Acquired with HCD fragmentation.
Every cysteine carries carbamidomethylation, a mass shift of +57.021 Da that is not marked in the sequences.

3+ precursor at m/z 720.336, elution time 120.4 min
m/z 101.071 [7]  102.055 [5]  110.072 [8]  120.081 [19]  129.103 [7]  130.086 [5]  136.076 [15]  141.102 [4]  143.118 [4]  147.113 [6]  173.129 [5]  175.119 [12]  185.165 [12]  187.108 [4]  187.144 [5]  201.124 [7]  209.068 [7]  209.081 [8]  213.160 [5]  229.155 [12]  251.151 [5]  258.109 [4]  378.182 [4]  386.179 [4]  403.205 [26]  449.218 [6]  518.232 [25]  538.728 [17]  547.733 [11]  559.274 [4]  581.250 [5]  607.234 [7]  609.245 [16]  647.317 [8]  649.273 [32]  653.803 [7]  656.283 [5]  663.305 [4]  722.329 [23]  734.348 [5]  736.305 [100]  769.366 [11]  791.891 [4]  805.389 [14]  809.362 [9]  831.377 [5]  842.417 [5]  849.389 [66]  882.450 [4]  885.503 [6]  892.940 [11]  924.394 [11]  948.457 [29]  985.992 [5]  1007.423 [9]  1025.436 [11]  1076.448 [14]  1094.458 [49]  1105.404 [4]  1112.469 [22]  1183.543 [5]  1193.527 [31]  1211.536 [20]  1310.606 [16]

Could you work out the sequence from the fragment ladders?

Precursor: m/z 720.336; charge: 3+; neutral mass: 2157.986 Da.

Start at 19.018 (water plus a proton) and follow the y series from the C-terminus:
y1 175.119: +156.101 = R
y3 403.205: +228.086 = a gap consistent with M + P, or N + N
y4 518.232: +115.027 = D
y5 649.273: +131.041 = M
y6 736.305: +87.032 = S
y7 849.389: +113.084 = L/I
y8 948.457: +99.068 = V
From the last y ion to the intact peptide (MH+): 1210.54 = an unassigned stretch

b series (read from the N-terminus; start 1.007, a proton):
b? 609.245: +608.238 = an unassigned stretch
b? 722.329: +113.084 = L/I
b? 809.362: +87.033 = S
b? 924.394: +115.032 = D
b? 1025.436: +101.042 = T
b? 1112.469: +87.033 = S
b? 1211.536: +99.067 = V
b? 1310.606: +99.070 = V

Putting the steps together: {608.238}LSDTSVVLSMD{228.086}R. This is not a full sequence. L is written for L/I.

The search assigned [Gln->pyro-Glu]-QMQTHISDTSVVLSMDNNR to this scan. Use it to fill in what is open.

[Gln->pyro-Glu]-QMQTH weighs 608.238, for the gap of 608.238.
NN weighs 228.086, for the gap of 228.086.
Whole peptide: calculated 2157.978 Da, measured 2157.986.

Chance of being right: 99%
Marked peaks: y6 (736.31), y7 (849.39), b10-H2O (1094.46), y5 (649.27), b11-H2O (1193.53), y8 (948.46), y3 (403.21), y4 (518.23), b6 (722.33), b10 (1112.47), b11 (1211.54), b5 (609.25), b12 (1310.61), y1 (175.12), VL-CO internal (185.17), b8 (924.39), b9 (1025.44), b10-H2O++ (547.73), b9-H2O (1007.42), b7 (809.36), imm. H (110.07), IS internal (201.12), imm. Q (101.07), VL internal (213.16), a11 (1183.54), HI internal (251.15), IS-CO internal (173.13), a5 (581.25), y7-H2O (831.38), y3-NH3 (386.18), SV internal (187.11), y10-NH3++ (559.27)